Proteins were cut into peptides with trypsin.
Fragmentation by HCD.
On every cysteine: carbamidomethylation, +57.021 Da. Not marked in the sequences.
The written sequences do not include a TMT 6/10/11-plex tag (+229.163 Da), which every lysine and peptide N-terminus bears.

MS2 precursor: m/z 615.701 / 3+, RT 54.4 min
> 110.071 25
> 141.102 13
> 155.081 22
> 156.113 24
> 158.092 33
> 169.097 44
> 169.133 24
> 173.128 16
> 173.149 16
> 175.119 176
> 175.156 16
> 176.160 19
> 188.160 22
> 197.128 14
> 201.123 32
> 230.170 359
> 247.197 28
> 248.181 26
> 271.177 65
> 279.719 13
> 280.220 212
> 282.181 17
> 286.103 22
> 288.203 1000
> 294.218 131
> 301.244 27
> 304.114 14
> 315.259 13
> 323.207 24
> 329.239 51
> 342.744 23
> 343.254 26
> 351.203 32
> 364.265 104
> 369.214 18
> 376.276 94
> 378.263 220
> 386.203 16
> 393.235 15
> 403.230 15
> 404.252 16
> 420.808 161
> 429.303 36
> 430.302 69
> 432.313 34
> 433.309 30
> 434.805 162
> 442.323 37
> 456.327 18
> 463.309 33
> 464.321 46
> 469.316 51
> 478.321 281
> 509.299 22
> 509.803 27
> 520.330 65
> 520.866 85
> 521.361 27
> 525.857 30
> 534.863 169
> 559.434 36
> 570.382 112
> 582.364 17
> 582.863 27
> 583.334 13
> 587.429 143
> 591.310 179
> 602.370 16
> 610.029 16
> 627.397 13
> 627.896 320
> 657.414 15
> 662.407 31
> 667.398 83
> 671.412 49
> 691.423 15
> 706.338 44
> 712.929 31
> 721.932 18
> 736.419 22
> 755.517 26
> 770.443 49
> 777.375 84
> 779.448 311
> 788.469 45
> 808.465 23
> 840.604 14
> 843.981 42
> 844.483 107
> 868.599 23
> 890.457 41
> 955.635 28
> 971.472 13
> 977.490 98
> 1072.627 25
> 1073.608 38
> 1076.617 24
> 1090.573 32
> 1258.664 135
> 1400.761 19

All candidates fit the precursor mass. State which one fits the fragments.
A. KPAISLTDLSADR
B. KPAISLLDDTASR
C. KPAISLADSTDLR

Choose C, KPAISLADSTDLR.

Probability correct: 99%
Ion assignments: 141.102 = int. PA-CO, 158.092 = y1-NH3, 169.097 = int. PA, 173.128 = int. IS-CO, 175.119 = y1, 201.123 = int. IS, 230.170 = tag ion, 271.177 = y2-NH3, 282.181 = int. PAI, 286.103 = int. DST-H2O, 288.203 = y2, 294.218 = b1 2+, 304.114 = int. DST, 342.744 = b2 2+, 369.214 = int. PAIS, 378.263 = b3 2+, 386.203 = y3-NH3, 403.230 = y3, 434.805 = b4 2+, 469.316 = b5-H2O 2+, 478.321 = b5 2+, 525.857 = b6-H2O 2+, 534.863 = b6 2+, 559.434 = a1, 570.382 = b7 2+, 587.429 = b1, 591.310 = y5, 610.029 = p-NH3 3+, 627.896 = b8 2+, 662.407 = b9-H2O 2+, 671.412 = b9 2+, 706.338 = y6, 712.929 = b10-H2O 2+, 721.932 = b10 2+, 755.517 = b3, 770.443 = b11-H2O 2+, 777.375 = y7, 779.448 = b11 2+, 840.604 = a4, 868.599 = b4, 890.457 = y8, 955.635 = b5, 977.490 = y9, 1090.573 = y10, 1258.664 = y12